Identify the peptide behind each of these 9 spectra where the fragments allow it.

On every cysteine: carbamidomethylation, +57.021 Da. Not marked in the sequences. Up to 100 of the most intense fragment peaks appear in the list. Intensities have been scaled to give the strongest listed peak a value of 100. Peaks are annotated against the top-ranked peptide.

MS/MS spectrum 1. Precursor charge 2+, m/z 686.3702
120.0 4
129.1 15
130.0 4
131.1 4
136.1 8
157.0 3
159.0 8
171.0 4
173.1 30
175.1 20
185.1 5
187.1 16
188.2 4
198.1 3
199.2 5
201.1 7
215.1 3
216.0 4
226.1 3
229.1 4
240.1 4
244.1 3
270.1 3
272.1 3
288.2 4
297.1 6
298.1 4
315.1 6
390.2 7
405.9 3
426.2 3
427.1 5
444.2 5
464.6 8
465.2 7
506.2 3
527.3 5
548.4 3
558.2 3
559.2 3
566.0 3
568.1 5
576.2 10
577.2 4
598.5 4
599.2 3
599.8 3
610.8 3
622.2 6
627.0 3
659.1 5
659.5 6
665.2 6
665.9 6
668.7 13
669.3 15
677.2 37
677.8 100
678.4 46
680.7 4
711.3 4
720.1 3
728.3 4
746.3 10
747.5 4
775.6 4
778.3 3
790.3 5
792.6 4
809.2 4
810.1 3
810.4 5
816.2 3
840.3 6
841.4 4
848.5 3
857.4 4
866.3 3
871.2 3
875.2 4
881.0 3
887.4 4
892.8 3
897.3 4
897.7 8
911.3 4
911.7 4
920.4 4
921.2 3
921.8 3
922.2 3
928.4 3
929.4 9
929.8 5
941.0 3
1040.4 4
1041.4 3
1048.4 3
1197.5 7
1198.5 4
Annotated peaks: none
Rank 1: unknown

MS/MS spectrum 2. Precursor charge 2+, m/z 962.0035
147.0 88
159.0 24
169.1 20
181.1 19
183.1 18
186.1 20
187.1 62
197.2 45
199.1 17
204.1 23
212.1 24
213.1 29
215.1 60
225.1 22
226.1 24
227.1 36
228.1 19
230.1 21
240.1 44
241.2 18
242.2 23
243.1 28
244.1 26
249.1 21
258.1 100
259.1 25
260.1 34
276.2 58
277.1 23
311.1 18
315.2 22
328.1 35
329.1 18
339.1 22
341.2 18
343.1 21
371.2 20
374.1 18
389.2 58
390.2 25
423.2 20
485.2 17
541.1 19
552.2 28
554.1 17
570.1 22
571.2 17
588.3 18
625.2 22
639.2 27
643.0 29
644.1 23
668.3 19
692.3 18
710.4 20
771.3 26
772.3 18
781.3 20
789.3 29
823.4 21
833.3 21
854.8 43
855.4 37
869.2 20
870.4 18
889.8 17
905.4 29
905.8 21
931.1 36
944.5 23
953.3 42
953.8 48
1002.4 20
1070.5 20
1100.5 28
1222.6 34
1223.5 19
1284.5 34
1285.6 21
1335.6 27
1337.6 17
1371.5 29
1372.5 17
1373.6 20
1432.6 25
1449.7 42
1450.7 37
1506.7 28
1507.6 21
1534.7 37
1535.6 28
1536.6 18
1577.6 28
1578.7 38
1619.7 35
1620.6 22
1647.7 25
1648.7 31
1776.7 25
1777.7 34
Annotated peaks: none
Rank 1: no reliable match

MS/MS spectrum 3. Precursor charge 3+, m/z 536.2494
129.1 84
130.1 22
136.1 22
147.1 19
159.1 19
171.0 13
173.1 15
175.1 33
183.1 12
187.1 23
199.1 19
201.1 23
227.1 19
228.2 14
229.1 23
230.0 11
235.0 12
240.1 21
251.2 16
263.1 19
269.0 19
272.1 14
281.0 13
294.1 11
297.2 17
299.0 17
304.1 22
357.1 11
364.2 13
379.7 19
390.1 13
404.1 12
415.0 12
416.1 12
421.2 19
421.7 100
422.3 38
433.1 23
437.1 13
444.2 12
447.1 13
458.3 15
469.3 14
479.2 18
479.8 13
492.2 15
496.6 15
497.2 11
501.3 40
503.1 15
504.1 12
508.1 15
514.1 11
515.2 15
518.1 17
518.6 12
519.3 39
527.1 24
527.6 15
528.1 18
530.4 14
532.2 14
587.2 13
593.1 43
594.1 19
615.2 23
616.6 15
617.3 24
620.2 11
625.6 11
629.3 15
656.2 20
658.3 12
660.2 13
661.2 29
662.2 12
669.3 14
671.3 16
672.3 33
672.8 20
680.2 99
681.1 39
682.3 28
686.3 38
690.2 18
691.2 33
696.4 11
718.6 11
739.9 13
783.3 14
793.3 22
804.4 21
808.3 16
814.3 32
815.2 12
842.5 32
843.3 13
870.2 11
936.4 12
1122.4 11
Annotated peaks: 175.1 y1+ | 304.1 y2+ | 433.1 y3+ | 593.1 y4+ | 680.2 y5+ | 793.3 y6+ | 936.4 y7+ | 1122.4 y9+ | 625.6 y10++ | 690.2 y11++ | 739.9 y12++ | 129.1 b2+ | 357.1 b4+ | 671.3 b7+ | 814.3 b8+ | 416.1 y3-NH3+ | 594.1 y4+ 13C | 681.1 y5+ 13C | 815.2 b8+ 13C
Rank 1: GAVEKGEE(me)LSCEER - 85%
Modifications: methylation on E8; Molecular formula: C64H107N19O27S; Order not fixed by the main ion series: G1-A2, G6-E7

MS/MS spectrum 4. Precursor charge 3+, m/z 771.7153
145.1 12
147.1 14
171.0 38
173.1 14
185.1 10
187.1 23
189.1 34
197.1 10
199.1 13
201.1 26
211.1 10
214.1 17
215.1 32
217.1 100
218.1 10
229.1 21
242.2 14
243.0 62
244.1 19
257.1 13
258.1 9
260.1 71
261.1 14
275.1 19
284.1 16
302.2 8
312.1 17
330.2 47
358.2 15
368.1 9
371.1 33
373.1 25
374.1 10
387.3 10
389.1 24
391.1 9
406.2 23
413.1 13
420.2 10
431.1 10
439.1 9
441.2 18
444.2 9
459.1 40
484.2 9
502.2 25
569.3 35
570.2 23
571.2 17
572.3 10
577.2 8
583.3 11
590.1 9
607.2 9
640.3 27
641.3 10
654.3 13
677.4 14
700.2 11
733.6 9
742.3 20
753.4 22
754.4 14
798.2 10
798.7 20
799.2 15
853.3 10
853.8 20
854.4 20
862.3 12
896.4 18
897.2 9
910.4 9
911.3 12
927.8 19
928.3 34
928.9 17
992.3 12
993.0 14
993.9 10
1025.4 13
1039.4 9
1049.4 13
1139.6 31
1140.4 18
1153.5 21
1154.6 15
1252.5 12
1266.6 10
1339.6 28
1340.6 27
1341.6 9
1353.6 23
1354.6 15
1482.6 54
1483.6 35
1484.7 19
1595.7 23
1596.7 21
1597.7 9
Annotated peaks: 147.1 y1+ | 275.1 y2+ | 406.2 y3+ | 569.3 y4+ | 640.3 y5+ | 753.4 y6+ | 896.4 y7+ | 1039.4 y8+ | 1153.5 y9+ | 577.2 y9++ | 1266.6 y10+ | 1353.6 y11+ | 677.4 y11++ | 1482.6 y12+ | 742.3 y12++ | 1595.7 y13+ | 798.7 y13++ | 862.3 y14++ | 928.3 y15++ | 992.3 y16++ | 1049.4 y17++ | 217.1 b2+ | 330.2 b3+ | 459.1 b4+ | 590.1 b5+ | 257.1 y2-H2O+ | 199.1 b2-H2O+ | 312.1 b3-H2O+ | 441.2 b4-H2O+ | 189.1 a2+ | 302.2 a3+ | 700.2 b6-H2O+ or b12-H2O++ | 641.3 y5+ 13C | 897.2 y7+ 13C | 1154.6 y9+ 13C | 1354.6 y11+ 13C | 1483.6 y12+ 13C | 1596.7 y13+ 13C
Rank 1: TDLEMQIESLNE(me)E(me)LAYMKK - 70%; else TDLEMQIE(me)SLNEE(me)LAYMKK - 10%

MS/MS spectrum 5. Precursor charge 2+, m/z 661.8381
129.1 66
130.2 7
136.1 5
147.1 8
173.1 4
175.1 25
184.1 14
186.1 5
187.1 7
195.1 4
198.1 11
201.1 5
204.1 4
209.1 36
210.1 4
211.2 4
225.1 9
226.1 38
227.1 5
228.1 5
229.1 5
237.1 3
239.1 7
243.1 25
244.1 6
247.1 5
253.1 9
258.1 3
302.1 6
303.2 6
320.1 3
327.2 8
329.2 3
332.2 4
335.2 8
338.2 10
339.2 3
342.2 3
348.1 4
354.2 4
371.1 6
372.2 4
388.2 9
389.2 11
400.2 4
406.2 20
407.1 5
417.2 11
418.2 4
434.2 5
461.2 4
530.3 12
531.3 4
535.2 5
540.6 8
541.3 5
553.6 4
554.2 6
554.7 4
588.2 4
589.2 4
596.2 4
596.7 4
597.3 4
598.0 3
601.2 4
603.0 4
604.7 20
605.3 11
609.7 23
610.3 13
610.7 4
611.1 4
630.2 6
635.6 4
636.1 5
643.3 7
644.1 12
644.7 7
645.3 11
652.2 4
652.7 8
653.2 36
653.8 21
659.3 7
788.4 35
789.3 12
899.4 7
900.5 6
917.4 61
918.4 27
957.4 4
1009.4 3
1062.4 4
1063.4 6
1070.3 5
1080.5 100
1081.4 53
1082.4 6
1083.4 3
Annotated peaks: none
Rank 1: no reliable match

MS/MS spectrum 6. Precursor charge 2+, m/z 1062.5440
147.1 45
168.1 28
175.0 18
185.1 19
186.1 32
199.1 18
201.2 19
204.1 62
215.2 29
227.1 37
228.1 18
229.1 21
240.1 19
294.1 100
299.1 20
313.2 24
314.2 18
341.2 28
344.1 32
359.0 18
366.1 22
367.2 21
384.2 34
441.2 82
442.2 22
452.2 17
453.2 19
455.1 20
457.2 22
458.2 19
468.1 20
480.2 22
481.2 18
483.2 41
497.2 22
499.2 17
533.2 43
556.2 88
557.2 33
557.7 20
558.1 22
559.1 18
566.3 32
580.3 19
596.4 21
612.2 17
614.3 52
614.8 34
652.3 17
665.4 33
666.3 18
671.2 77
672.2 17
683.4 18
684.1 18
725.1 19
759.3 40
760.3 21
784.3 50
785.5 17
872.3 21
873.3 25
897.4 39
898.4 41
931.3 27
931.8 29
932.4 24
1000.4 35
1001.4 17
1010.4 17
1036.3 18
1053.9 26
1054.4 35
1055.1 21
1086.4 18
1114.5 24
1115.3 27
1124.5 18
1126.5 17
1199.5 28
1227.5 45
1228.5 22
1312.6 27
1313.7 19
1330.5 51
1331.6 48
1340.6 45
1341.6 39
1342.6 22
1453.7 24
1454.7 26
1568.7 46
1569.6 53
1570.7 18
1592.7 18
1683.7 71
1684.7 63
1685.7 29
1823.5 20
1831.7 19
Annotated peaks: 147.1 y1+ | 294.1 y2+ | 441.2 y3+ | 556.2 y4+ | 671.2 y5+ | 784.3 y6+ | 897.4 y7+ | 1010.4 y8+ | 1124.5 y9+ | 683.4 y11++ | 533.2 b4+ | 759.3 b6+ | 872.3 b7+ | 1000.4 b8+ | 1114.5 b9+ | 557.7 b9++ | 1227.5 b10+ | 614.3 b10++ | 1340.6 b11+ | 1453.7 b12+ | 1568.7 b13+ | 1683.7 b14+ | 612.2 b5-H2O+ | 1199.5 a10+ | 1312.6 a11+ | 1054.4 prec-NH3++ | 442.2 y3+ 13C | 557.2 y4+ 13C | 672.2 y5+ 13C | 760.3 b6+ 13C | 785.5 y6+ 13C | 1001.4 b8+ 13C | 1228.5 b10+ 13C | 1341.6 b11+ 13C | 1454.7 b12+ 13C | 1569.6 b13+ 13C | 1684.7 b14+ 13C
Rank 1: FDRNPELQNLLLDDFFK - 99%
Modifications: none; Molecular formula: C98H146N24O29; Order not fixed by the main ion series: F1-N4, P5-E6

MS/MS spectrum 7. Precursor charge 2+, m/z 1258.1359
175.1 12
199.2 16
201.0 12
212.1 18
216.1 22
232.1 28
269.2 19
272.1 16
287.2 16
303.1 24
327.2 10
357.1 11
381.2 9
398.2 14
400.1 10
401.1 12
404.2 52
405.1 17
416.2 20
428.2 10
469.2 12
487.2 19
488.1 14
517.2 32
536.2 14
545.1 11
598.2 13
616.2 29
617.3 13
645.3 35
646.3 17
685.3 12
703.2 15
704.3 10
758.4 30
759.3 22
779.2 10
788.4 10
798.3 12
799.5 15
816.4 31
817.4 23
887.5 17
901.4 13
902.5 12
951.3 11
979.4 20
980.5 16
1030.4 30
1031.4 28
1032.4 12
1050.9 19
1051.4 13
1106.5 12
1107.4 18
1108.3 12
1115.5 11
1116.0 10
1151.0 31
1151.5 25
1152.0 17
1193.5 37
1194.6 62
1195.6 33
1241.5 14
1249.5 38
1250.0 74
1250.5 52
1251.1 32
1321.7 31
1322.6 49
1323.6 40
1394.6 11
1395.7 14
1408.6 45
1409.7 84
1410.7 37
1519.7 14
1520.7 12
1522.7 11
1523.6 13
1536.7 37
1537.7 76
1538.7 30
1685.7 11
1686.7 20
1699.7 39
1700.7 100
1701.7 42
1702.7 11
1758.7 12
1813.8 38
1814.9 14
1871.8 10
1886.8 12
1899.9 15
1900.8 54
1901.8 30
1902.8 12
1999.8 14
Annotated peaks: 175.1 y1+ | 232.1 y2+ | 303.1 y3+ | 404.2 y4+ | 517.2 y5+ | 645.3 y6+ | 758.4 y7+ | 887.5 y8+ | 1030.4 y9+ | 1193.5 y10+ | 1321.7 y11+ | 1408.6 y12+ | 1536.7 y13+ | 1699.7 y14+ | 1899.9 y16+ | 1151.0 y20++ | 216.1 b2+ | 287.2 b3+ | 416.2 b4+ | 487.2 b5+ | 616.2 b6+ | 703.2 b7+ | 816.4 b8+ | 979.4 b9+ | 1107.4 b10+ | 1194.6 b11+ | 1322.6 b12+ | 1519.7 y13-NH3+ | 199.2 b2-NH3+ | 269.2 b3-H2O+ | 398.2 b4-H2O+ | 469.2 b5-H2O+ | 598.2 b6-H2O+ | 685.3 b7-H2O+ | 798.3 b8-H2O+ | 799.5 b8-NH3+ | 788.4 a8+ | 951.3 a9+ | 1249.5 prec-H2O++ | 405.1 y4+ 13C | 617.3 b6+ 13C | 646.3 y6+ 13C | 980.5 b9+ 13C | 1108.3 b10+ 13C | 1195.6 b11+ 13C | 1323.6 b12+ 13C | 1520.7 y13-NH3+ 13C
Rank 1: SKAEAESLYQSKYE(me)ELQITAGR - 50%; else SKAEAESLYQSKYEE(me)LQITAGR - 35%

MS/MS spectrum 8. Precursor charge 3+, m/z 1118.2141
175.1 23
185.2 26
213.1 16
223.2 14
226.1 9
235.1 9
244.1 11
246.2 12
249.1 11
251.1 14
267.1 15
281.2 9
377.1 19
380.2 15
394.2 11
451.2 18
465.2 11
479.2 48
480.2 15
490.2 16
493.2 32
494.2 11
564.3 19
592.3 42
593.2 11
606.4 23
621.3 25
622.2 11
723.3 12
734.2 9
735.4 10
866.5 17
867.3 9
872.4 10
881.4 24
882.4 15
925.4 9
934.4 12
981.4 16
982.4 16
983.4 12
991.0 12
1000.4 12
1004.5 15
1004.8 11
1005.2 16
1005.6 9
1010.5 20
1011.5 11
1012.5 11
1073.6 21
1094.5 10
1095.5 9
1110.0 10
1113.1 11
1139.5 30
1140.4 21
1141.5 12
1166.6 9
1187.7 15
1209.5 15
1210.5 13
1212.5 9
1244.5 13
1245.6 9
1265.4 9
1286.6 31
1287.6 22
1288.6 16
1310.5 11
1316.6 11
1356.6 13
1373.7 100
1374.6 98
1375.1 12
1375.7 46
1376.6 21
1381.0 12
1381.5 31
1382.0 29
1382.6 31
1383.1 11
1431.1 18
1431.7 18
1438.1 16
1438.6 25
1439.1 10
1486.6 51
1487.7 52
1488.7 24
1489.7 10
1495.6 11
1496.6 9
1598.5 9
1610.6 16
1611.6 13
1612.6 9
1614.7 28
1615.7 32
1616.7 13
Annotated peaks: 175.1 y1+ | 246.2 y2+ | 377.1 y3+ | 490.2 y4+ | 621.3 y5+ | 734.2 y6+ | 881.4 y7+ | 1010.5 y8+ | 1139.5 y9+ | 1286.6 y10+ | 1373.7 y11+ | 1486.6 y12+ | 1614.7 y13+ | 872.4 y14++ | 1381.5 y23++ | 213.1 b2+ | 479.2 b4+ | 592.3 b5+ | 723.3 b6+ | 866.5 b7+ | 981.4 b8+ | 1094.5 b9+ | 1209.5 b10+ | 1495.6 b13+ | 934.4 b16++ | 991.0 b17++ | 1356.6 y11-NH3+ | 185.2 a2+ | 451.2 a4+ | 564.3 a5+ | 1310.5 b11+ or b22++ | 480.2 b4+ 13C | 593.2 b5+ 13C | 622.2 y5+ 13C | 867.3 b7+ 13C | 882.4 y7+ 13C | 1011.5 y8+ 13C | 1095.5 b9+ 13C | 1140.4 y9+ 13C | 1210.5 b10+ 13C | 1287.6 y10+ 13C | 1374.6 y11+ 13C | 1487.7 y12+ 13C | 1496.6 b13+ 13C | 1615.7 y13+ 13C
Rank 1: VIEHIME(me)DLDTNADKQLSFEEFIMLMAR - 85%
Modifications: methylation on E7; Molecular formula: C147H234N36O47S3; Order not fixed by the main ion series: V1-I2, E3-H4, T11-A13

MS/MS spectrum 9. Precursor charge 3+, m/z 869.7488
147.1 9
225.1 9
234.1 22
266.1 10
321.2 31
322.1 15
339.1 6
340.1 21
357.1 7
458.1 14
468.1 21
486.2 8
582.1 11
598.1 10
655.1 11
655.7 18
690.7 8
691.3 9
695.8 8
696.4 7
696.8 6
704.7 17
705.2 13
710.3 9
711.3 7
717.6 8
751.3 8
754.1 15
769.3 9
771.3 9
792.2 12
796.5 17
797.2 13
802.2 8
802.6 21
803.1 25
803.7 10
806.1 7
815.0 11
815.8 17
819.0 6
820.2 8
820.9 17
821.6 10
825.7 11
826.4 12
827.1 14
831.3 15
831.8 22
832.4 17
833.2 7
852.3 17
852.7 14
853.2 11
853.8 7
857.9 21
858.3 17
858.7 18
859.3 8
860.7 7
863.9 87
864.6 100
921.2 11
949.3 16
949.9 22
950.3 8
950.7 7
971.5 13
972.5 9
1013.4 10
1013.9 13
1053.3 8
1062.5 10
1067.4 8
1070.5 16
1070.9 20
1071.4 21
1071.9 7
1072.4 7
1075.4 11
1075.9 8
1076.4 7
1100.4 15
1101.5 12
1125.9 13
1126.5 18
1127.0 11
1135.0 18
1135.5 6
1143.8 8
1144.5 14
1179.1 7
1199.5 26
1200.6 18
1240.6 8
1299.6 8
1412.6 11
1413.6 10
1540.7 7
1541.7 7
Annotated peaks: 147.1 y1+ | 234.1 y2+ | 321.2 y3+ | 458.1 y4+ | 971.5 y8+ | 486.2 y8++ | 1100.4 y9+ | 1199.5 y10+ | 1412.6 y12+ | 1540.7 y13+ | 852.3 y14++ | 921.2 y15++ | 949.3 y16++ | 1013.4 y17++ | 1070.5 y18++ | 802.6 y20+++ | 340.1 b3+ | 468.1 b4+ | 582.1 b5+ | 710.3 b6+ | 1067.4 b9+ | 655.1 b11++ | 704.7 b12++ | 819.0 b14++ | 1075.4 b18++ | 1144.5 b19++ | 695.8 b12-H2O++ | 1135.0 y19++ or b19-H2O++ | 863.9 prec-H2O+++ | 972.5 y8+ 13C | 1101.5 y9+ 13C | 1200.6 y10+ 13C | 1413.6 y12+ 13C | 1541.7 y13+ 13C
Rank 1: N(deam)SHQNKGHYQNVVEVREEHSSK - 80%; else NSHQ(deam)NKGHYQNVVEVREEHSSK - 15%

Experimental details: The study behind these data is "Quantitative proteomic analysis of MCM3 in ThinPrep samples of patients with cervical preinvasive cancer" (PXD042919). The sample was prepared from Homo sapiens. Protease for the digest: trypsin. Expect fragment mass errors of up to 0.5 m/z.